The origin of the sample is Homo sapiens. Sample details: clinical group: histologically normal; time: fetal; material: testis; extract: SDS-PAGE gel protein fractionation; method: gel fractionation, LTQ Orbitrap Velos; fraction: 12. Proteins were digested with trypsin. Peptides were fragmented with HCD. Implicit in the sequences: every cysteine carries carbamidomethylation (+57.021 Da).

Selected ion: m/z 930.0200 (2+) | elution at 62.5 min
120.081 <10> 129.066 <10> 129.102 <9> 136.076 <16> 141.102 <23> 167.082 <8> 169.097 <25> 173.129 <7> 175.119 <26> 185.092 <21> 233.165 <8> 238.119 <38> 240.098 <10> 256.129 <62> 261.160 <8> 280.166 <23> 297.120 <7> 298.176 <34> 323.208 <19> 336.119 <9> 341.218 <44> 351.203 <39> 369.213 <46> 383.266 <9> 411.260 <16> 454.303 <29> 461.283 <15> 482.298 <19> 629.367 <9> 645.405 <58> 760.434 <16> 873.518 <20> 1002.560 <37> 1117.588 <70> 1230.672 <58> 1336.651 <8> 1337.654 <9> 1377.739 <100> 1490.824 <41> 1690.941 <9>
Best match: APSIIFIDELDAIGTKR (prob. 0.99)
Modifications: none | Formula: C84H139N21O26 | Matched intensity: 89% | Backbone bonds with an ion: 12 of 16 | Protein match: 26S proteasome regulatory subunit 6A (PSMC3, P17980) | Protein positions: 279-295 | Organism: Homo sapiens | Neutral mass: 1858.025 Da | Stretches of unproven order: A1-P2, A12-I13, G14-K16
Fragment ions:
120.081 <10> [imm F] 129.066 <10> [unassigned] 129.102 <9> [unassigned] 136.076 <16> [unassigned] 141.102 <23> [a2] 167.082 <8> [int(PS-H2O)] 169.097 <25> [b2] 173.129 <7> [unassigned] 175.119 <26> [y1] 185.092 <21> [int(PS)] 233.165 <8> [int(IF-CO)] 238.119 <38> [b3-H2O] 240.098 <10> [unassigned] 256.129 <62> [b3] 261.160 <8> [int(IF)] 280.166 <23> [int(PSI-H2O)] 297.120 <7> [unassigned] 298.176 <34> [int(PSI)] 323.208 <19> [unassigned] 336.119 <9> [unassigned] 341.218 <44> [a4] 351.203 <39> [b4-H2O] 369.213 <46> [b4] 383.266 <9> [unassigned] 411.260 <16> [int(PSII)] 454.303 <29> [a5] 461.283 <15> [y4] 482.298 <19> [b5] 629.367 <9> [b6] 645.405 <58> [y6] 760.434 <16> [y7] 873.518 <20> [y8] 1002.560 <37> [y9] 1117.588 <70> [y10] 1230.672 <58> [y11] 1336.651 <8> [unassigned] 1337.654 <9> [unassigned] 1377.739 <100> [y12] 1490.824 <41> [y13] 1690.941 <9> [y15]